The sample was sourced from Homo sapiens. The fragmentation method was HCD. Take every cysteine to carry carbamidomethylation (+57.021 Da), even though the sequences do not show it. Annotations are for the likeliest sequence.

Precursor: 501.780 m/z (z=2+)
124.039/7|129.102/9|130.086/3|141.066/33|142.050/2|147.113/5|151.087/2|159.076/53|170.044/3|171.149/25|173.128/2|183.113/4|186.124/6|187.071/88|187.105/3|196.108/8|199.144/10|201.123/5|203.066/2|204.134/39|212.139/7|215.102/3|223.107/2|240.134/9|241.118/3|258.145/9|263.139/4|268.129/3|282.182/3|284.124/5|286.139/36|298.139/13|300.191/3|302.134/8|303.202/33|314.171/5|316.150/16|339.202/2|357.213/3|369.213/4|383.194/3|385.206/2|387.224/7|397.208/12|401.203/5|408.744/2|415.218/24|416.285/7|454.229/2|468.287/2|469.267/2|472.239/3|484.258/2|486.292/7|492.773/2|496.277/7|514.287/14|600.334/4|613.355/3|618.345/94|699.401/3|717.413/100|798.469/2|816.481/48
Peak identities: 147.11 = y1 | 204.13 = y2 | 303.20 = y3 | 416.29 = y4 | 618.35 = y6 | 717.41 = y7 | 816.48 = y8 | 408.74 = y8^2 | 187.07 = b2 | 286.14 = b3 | 385.21 = b4 | 129.10 = y1-H2O | 130.09 = y1-NH3 | 186.12 = y2-H2O | 187.11 = y2-NH3 | 486.29 = y5-NH3 | 600.33 = y6-H2O | 699.40 = y7-H2O | 798.47 = y8-H2O | 268.13 = b3-H2O | 159.08 = a2 | 258.15 = a3 | 357.21 = a4 | 492.77 = precursor-H2O^2 | 171.15 = internal-VV-CO | 173.13 = internal-SL-CO | 183.11 = internal-SL-H2O | 199.14 = internal-VV | 201.12 = internal-SL | 203.07 = internal-DS | 215.10 = internal-VD | 282.18 = internal-SLV-H2O | 284.12 = internal-VDS-H2O | 298.14 = internal-DSL-H2O | 300.19 = internal-SLV | 302.13 = internal-VDS | 314.17 = internal-VVD | 316.15 = internal-DSL | 401.20 = internal-VVDS | 415.22 = internal-VDSL
Call: GEVVDSLVGK
Conf.: fairly confident, 90%
Alternative assignments: nothing close
Modified residues: none | Formula: C43H75N11O16 | Monoisotopic mass: 1001.5393 Da | Intensity explained: 83% | Measured neutral mass: 1001.545 Da | Residues the ladder does not order: G1-E2, D5-S6